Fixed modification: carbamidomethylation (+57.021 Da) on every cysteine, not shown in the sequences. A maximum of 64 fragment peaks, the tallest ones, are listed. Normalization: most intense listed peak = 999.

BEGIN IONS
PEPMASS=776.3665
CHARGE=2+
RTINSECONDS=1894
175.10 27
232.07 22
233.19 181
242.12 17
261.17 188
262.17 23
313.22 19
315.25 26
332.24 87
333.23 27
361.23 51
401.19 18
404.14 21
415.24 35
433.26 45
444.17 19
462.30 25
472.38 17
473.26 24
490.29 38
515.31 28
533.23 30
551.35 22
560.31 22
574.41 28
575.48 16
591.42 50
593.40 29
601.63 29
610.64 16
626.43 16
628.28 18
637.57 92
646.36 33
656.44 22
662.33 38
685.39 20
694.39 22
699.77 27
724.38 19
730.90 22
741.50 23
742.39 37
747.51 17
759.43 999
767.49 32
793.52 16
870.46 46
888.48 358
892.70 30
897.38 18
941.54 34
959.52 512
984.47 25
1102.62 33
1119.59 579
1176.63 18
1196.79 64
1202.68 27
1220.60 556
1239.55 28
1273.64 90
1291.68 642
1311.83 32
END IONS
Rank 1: FLATCAEPATWER - high, 99%
Molecular formula: C69H102N18O21S; Precursor error: -0.2 ppm; Matched intensity: 85%; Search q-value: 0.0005; Observed mass: 1550.718 Da; Order taken from the database: F1-L2, W11-E12
Matched peaks: 175.10 (y1); 233.19 (a2); 261.17 (b2); 315.25 (b3-NH3); 332.24 (b3); 415.24 (b4-H2O); 433.26 (b4); 473.26 (y3-NH3); 490.29 (y3); 560.31 (y9(2+)); 574.41 (y4-NH3); 591.42 (y4); 593.40 (b5); 637.57 (y11-H2O(2+)); 662.33 (y5); 741.50 (y6-H2O); 742.39 (y6-NH3); 759.43 (y6); 767.49 (precursor-H2O(2+)); 870.46 (y7-H2O); 888.48 (y7); 941.54 (y8-H2O); 959.52 (y8); 1119.59 (y9); 1202.68 (y10-H2O); 1220.60 (y10); 1273.64 (y11-H2O); 1291.68 (y11)

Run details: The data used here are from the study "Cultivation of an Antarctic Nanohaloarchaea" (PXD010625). Recorded for this sample: run type: fraction series; organism: Candidatus Nanohaloarchaeum antarcticus with Halorubrum lacusprofundi (enrichment co-culture); material: cells (whole cell protein extract); extract: SDS-PAGE gel slice, in-gel trypsin digest; fraction: gel slice 175-315 kDa. The enzyme used for digestion was trypsin. Instrument used: Orbitrap Fusion Lumos. Fragment m/z values are accurate only to about 0.5.